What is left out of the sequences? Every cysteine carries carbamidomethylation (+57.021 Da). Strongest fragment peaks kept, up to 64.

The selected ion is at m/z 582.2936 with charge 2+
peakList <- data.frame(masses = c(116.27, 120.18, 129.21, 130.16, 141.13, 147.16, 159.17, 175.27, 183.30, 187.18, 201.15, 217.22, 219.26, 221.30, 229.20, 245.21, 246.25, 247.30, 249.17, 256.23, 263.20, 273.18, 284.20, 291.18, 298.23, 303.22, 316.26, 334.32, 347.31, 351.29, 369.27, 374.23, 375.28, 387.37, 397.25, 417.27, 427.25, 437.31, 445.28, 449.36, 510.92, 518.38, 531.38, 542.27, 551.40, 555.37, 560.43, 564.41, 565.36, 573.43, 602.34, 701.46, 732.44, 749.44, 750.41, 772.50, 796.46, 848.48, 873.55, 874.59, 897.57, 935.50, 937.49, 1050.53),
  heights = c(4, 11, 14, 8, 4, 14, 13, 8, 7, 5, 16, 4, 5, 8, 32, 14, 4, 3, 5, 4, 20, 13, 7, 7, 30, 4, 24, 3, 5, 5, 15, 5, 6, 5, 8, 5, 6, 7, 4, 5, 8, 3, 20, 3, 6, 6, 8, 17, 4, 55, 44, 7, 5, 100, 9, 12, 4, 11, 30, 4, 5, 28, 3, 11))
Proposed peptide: LDSVFANNQR 99%
Modified residues: none
Molecular formula: C49H78N16O17
Mass error: -0.4 ppm
Bonds covered: 9 of 9
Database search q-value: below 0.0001
Protein's organism: Salmonella phage
Neutral mass: 1162.573 Da
Identified fragments:
imm F: 120.18
y(1)+: 175.27
a(2)+: 201.15
b(2)+: 229.20
b(3)-H2O+: 298.23
y(2)+: 303.22
b(3)+: 316.26
y(6)++: 375.28
a(4)+: 387.37
b(4)-H2O+: 397.25
y(3)+: 417.27
y(4)+: 531.38
precursor-H2O++: 573.43
y(5)+: 602.34
y(6)-NH3+: 732.44
y(6)+: 749.44
y(6)+ M+1: 750.41
y(7)+: 848.48
y(8)+: 935.50
y(9)+: 1050.53

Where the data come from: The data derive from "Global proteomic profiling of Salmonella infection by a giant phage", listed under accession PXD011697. The sample was sourced from Salmonella phage SPN3US. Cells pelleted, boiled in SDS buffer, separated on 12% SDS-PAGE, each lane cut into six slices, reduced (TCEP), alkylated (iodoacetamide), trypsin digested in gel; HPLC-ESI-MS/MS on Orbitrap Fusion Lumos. Protease used: trypsin. Spectra from Orbitrap Fusion Lumos. Fragments were measured at unit resolution, so match them within 0.5 m/z.